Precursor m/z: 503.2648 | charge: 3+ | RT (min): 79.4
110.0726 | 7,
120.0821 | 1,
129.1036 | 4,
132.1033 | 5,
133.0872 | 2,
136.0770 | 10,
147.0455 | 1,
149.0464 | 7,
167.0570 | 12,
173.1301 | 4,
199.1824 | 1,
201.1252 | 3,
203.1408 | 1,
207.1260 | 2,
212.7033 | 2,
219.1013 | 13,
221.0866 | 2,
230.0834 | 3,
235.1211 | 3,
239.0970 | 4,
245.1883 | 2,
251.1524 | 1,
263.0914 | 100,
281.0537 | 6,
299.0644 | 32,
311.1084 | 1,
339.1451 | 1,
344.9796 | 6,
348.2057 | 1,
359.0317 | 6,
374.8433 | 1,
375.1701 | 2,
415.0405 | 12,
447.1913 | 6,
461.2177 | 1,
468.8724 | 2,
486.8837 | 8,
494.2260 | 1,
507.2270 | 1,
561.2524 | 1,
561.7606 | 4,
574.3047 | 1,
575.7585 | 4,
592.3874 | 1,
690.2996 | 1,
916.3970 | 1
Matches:
- YM(ox)IHEPEPHILL (90%)
Explained intensity: 12%
Neutral mass: 1506.773 Da
Fragment assignments: 132.1033 (y1 +L) | 245.1883 (y2 +L) | 592.3874 (y5 +PHI) | 311.1084 (b2 +YM(ox)) | 561.2524 (b4 +IH) | 690.2996 (b5 +E) | 916.3970 (b7 +PE) | 507.2270 (b8++ +P) | 575.7585 (b9++ +H) | 110.0726 (immonium H) | 136.0770 (immonium Y)

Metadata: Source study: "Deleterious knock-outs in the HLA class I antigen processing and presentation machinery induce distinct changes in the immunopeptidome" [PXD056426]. The material is from Homo sapiens. Keep in mind that nobody digested this sample with a protease before measuring it. The peptide ions were fragmented by HCD; the mass spectrometer was Q Exactive HF.